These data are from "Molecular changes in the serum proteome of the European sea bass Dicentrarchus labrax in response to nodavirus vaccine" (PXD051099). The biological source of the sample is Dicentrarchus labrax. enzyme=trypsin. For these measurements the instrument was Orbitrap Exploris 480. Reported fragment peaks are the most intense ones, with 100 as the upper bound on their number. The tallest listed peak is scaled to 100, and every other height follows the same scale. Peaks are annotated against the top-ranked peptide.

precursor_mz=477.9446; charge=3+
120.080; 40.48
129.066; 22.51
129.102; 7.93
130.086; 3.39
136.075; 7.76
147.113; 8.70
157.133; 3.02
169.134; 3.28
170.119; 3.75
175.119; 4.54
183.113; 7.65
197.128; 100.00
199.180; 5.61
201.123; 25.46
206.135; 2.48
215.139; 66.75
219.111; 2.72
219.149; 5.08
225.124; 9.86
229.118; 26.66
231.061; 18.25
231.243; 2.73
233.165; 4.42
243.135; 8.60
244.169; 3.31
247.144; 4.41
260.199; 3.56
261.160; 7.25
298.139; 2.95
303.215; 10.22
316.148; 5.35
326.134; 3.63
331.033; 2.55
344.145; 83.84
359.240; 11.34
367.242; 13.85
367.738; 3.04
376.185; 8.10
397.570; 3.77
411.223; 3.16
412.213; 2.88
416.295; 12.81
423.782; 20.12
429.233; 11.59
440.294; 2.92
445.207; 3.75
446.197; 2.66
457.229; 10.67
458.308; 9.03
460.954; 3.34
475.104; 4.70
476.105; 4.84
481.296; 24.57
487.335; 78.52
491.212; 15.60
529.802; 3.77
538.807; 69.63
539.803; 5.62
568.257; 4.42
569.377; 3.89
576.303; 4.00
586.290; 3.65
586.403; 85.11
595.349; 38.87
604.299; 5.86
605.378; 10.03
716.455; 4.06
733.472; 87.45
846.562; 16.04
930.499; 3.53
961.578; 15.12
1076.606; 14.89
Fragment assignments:
F immonium	120.080
y1-H2O	129.102
y1-NH3	130.086
y1	147.113
LD-CO internal	201.123
a2	215.139
FV-CO internal	219.149
b2-H2O	225.124
LD internal	229.118
DD internal	231.061
LF-CO internal	233.165
b2	243.135
y4^2+	244.169
FV internal	247.144
LF internal	261.160
y2	303.215
LDD internal	344.145
y6^2+	367.242
DLF internal	376.185
y3	416.295
y7^2+	423.782
ILDD internal	457.229
y8^2+	481.296
y4	487.335
DDLF internal	491.212
y9-H2O^2+	529.802
y9^2+	538.807
b5-H2O	568.257
y5-NH3	569.377
y5	586.403
y10^2+	595.349
y6-NH3	716.455
y6	733.472
y7	846.562
y8	961.578
y9	1076.606
Best match: EILDDLFVALRK, 0.99
PTMs: none
Calculated monoisotopic mass: 1430.8133 Da
Share of listed intensity explained: 75%
Bonds covered: 10 of 11
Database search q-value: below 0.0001
Protein match: Vitellogenin domain-containing protein (pum2, A0A8C4GTF6)
Position in protein: 3096-3107
Observed mass: 1430.812 Da